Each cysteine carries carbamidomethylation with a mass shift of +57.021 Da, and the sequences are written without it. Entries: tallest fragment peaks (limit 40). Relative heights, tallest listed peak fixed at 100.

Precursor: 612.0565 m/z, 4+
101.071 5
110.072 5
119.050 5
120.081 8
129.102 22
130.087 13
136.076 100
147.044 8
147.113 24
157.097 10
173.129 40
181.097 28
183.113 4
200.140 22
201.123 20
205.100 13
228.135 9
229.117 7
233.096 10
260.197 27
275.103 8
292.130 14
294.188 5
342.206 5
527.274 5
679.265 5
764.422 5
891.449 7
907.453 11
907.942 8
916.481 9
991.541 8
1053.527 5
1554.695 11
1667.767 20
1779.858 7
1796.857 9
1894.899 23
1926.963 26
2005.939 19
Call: YQNLLNEFSRLEERYDDLK
Assignment confidence: 90%
Intensity explained: 53%
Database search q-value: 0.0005
Source protein: Unconventional myosin-Va (Myo5a, Q9QYF3)
Fragment assignments: 101.071 immonium Q, 120.081 immonium F, 129.102 y1-H2O, 130.087 y1-NH3, 136.076 immonium Y, 147.113 y1, 200.140 NL-CO internal, 201.123 DL-CO internal, 228.135 NL internal, 229.117 DL internal, 260.197 y2, 275.103 b2-NH3, 292.130 b2, 1796.857 y14-NH3, 1926.963 y15

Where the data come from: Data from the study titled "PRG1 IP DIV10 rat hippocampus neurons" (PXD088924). Source species: Rattus norvegicus. Sample conditions: material: primary hippocampal neurons, immunoprecipitate; time: 10 days in vitro. Digestion protease: trypsin. For these measurements the instrument was Q Exactive HF-X. These are deconvoluted peaks, so an ion of higher charge, the precursor included, can appear at its 1+ m/z.